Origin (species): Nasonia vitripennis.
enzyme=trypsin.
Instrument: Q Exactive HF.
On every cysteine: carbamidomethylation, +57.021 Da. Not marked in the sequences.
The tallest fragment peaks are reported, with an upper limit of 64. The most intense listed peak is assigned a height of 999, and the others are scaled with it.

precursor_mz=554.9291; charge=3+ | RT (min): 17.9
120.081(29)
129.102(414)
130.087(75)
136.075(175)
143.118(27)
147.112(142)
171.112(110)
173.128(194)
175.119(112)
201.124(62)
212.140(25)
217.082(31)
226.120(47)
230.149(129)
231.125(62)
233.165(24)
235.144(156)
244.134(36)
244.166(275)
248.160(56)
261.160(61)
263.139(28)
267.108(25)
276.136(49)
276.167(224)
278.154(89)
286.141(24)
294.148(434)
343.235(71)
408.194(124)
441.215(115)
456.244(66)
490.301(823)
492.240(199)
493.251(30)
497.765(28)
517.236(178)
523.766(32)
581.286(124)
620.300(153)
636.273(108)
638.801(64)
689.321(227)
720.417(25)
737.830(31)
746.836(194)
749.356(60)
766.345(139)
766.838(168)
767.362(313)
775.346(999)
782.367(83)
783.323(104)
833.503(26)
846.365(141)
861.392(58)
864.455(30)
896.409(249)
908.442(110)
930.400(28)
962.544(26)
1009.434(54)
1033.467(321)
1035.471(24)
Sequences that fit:
* IGDTDKHEFQSETR (secure)
PTMs: none
Calculated mass: 1661.7645 Da
Precursor error: +0.6 ppm
Explained intensity: 47%
Bond coverage: 12 of 13
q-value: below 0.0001
Protein match: Heat shock protein 75 kDa, mitochondrial (A0A7M7Q761)
Protein's organism: Nasonia vitripennis
Residues the ladder does not order: S11-E12
Fragment annotation: {"y13^2": 775.35, "y8": 1033.47, "b7": 767.36, "b8": 896.41, "y11^2": 689.32, "y2": 276.17, "y4": 492.24, "y12^2": 746.84, "y8^2": 517.24, "y13-17^2": 766.84, "y5": 620.30, "y13-18^2": 766.35, "y9^2": 581.29, "y1": 175.12, "b2": 171.11, "y10^2": 638.80, "b7-18": 749.36, "int FQ": 276.14, "y12-18^2": 737.83, "int DT": 217.08, "imm(F)": 120.08, "a2": 143.12, "int HE": 267.11, "b3": 286.14}